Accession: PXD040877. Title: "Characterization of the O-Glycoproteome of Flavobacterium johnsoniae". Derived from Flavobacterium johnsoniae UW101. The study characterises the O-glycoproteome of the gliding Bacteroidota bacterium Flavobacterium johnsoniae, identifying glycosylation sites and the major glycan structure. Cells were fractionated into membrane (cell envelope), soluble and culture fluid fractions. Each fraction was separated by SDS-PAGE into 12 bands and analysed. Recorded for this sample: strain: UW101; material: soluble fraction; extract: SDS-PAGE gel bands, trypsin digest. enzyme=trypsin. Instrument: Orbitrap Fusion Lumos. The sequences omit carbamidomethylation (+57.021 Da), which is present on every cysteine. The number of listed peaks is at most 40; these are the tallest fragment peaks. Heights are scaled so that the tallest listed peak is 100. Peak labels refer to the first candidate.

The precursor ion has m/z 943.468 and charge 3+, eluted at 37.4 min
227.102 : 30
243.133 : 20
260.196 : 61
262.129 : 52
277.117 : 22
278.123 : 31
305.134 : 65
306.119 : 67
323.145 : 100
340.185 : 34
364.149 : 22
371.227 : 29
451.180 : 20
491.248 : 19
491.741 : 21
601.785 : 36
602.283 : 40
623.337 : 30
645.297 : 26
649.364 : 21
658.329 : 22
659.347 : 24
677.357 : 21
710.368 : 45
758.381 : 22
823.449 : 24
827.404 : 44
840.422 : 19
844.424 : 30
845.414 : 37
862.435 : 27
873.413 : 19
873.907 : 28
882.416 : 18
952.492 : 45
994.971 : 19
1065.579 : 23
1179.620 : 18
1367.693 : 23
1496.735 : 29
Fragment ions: int PE = 227.10; int EI = 243.13; y2 = 260.20; int FE = 277.12; b3-H2O = 305.13; b3-NH3 = 306.12; b3 = 323.15; int PEI = 340.19; int SFE = 364.15; y3-H2O = 371.23; int SSFE = 451.18; b9-H2O(2+) = 491.25; b9-NH3(2+) = 491.74; b11-NH3(2+) = 601.79; b11-NH3(2+) M+1 = 602.28; y5 = 623.34; b6-NH3 = 645.30; b12-NH3(2+) = 658.33; int PEILSH = 677.36; y6 = 710.37; b7-NH3 = 758.38; y7 = 823.45; b8-H2O = 844.42; b8-NH3 = 845.41; b8 = 862.44; b16-H2O(2+) = 873.41; b16-NH3(2+) = 873.91; b16(2+) = 882.42; y8 = 952.49; b18-NH3(2+) = 994.97; y9 = 1065.58; y10 = 1179.62; y12 = 1367.69; y13 = 1496.74
Proposed peptide: QGHPEILSHYGLESTNIELSSFEIK - 90%
PTMs: none
Elemental formula: C126H194N32O42
Theoretical neutral mass: 2827.4028 Da
Bond coverage: 11 of 24
From protein: HEAT domain containing protein (Fjoh_3489, A5FE65)
Taxon: Flavobacterium johnsoniae
Neutral mass: 2827.382 Da
Order taken from the database: Q1-H3, P4-S8, H9-L12, S14-T15, S21-E23, I24-K25